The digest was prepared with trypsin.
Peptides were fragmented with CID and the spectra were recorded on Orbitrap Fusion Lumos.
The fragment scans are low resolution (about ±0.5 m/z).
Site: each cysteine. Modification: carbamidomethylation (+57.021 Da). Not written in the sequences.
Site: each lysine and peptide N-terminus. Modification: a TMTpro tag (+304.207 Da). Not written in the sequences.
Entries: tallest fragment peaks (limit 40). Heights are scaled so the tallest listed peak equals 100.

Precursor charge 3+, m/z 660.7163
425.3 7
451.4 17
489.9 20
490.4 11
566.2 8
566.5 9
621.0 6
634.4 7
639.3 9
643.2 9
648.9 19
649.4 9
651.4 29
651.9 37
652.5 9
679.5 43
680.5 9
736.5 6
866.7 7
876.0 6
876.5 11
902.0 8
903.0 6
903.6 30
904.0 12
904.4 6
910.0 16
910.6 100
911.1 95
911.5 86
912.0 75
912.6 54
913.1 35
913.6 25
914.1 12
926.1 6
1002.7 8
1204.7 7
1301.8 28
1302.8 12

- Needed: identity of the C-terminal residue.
  Arginine, written R.

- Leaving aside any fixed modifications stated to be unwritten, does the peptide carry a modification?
  No.

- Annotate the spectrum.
  - 425.3: y4++
- 489.9: y5++
- 566.2: b8++ or b3
- 651.4: y8++
- 679.5: b4
- 680.5: b4 iso1
- 736.5: y3
- 903.6: b11++
- 1002.7: b7
- 1204.7: y7
- 1301.8: y8
- 1302.8: y8 iso1

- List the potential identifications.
  1. GGFLPPEEIKER [very high, 99%]

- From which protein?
  5'-3' exoribonuclease 2 (XRN2, Q9H0D6), residues 143 to 154.